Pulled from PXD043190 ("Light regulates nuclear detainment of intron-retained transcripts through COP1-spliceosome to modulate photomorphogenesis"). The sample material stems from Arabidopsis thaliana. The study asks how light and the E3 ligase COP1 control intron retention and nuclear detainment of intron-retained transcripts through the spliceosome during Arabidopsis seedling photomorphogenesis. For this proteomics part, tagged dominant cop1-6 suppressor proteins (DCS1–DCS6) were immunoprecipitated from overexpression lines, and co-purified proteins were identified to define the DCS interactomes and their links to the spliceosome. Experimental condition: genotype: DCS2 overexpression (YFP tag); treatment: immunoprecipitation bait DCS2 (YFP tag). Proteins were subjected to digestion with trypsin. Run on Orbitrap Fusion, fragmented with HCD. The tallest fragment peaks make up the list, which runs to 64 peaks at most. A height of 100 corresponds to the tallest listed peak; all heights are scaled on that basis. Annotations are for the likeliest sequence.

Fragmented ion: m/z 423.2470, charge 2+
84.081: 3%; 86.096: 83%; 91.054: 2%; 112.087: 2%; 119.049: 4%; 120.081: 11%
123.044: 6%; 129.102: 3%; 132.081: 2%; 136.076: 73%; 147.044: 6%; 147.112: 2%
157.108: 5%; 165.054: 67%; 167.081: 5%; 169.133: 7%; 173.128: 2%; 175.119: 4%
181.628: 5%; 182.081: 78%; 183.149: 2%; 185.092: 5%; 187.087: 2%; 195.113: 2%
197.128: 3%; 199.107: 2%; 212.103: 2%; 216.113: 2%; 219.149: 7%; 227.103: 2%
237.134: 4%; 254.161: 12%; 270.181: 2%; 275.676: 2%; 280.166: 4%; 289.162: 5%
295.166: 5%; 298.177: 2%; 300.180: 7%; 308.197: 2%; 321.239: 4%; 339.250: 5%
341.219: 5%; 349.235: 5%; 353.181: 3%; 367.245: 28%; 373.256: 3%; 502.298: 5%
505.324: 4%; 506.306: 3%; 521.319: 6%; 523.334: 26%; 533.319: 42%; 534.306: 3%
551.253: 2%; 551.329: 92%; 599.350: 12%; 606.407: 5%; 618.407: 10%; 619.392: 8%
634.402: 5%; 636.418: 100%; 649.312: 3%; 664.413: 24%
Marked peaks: 636.42: a6+; 551.33: b5+; 86.10: imm(L/I); 182.08: y1+; 136.08: imm(Y); 533.32: b5-H2O+; 367.25: b3+; 523.33: a5+; 664.41: b6+; 254.16: b2+; 349.24: b3-H2O+; 339.25: a3+; 295.17: y2+; 185.09: PS internal; 167.08: PS-H2O internal; 280.17: IPS-H2O internal; 237.13: b2-NH3+; 534.31: b5-NH3+; 308.20: PIP internal; 112.09: imm(R-NH3); 298.18: IPS internal
Rank 1: RPIPSIY
Match confidence: fairly confident, 85%
Monoisotopic mass: 844.4807 Da; Matched intensity: 71%; Bonds covered: 4 of 6; Species: Arabidopsis thaliana; Neutral mass: 844.479 Da; Cleavage: one end was not made by the enzyme